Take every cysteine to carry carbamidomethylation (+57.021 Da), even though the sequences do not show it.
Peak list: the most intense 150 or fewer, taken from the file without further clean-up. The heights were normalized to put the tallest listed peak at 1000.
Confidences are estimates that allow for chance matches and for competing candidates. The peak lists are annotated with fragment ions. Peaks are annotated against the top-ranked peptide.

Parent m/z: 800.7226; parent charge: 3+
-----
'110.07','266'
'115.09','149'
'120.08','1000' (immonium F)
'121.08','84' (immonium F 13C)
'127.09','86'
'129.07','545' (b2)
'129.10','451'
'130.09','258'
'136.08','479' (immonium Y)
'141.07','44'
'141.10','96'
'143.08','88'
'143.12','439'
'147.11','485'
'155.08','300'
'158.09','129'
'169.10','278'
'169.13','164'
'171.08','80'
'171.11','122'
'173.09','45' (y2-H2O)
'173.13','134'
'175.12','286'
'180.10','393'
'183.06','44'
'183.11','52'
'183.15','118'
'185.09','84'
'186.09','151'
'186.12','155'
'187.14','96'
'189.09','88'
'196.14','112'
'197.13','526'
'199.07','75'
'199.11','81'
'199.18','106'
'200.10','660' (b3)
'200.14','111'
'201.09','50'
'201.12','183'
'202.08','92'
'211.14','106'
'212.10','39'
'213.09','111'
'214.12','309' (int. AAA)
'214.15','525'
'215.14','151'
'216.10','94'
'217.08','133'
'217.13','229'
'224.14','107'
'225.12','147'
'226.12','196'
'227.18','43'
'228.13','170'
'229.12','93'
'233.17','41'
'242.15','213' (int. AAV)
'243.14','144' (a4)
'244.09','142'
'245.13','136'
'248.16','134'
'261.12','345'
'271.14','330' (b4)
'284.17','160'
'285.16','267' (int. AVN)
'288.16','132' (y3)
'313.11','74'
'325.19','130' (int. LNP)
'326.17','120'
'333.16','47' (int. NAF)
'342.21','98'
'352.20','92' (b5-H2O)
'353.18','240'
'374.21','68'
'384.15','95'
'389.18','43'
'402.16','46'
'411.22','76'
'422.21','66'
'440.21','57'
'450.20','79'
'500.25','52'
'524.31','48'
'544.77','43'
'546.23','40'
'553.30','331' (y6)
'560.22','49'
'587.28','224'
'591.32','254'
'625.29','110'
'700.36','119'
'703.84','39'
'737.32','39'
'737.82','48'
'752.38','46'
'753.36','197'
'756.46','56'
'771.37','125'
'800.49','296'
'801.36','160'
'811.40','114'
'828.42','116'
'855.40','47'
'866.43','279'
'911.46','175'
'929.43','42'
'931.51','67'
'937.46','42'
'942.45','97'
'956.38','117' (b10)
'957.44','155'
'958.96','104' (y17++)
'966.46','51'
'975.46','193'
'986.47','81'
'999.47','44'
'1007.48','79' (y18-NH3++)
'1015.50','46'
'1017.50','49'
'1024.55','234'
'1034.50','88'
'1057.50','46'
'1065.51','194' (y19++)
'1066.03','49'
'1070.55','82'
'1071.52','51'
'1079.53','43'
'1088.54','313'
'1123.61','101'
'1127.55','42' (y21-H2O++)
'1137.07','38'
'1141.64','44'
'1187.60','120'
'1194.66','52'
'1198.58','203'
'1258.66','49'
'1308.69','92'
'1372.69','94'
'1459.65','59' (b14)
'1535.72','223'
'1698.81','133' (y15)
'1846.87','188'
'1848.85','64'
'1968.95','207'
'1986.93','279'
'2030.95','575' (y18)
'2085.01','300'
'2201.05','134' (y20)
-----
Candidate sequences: {"GAAAVNAFSEYLLNPYKPPAPAT, carrying a calcium ion in place of two protons (+37.947 Da) at an undetermined site": "tentative, 40%"}
Neutral mass: 2399.146 Da

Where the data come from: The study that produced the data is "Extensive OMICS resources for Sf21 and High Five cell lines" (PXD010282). Species listed for the study: Spodoptera frugiperda and Trichoplusia ni. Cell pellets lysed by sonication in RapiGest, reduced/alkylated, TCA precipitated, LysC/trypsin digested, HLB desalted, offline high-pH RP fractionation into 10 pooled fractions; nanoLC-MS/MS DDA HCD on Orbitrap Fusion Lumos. Recorded for this sample: strain: Sf21; material: cells; extract: tryptic peptides, high pH reversed-phase prefractionated; method: MaxQuant Andromeda peak list, HCD FTMS. The protease used was trypsin. The software merged each recognised isotope cluster into one peak at charge 1.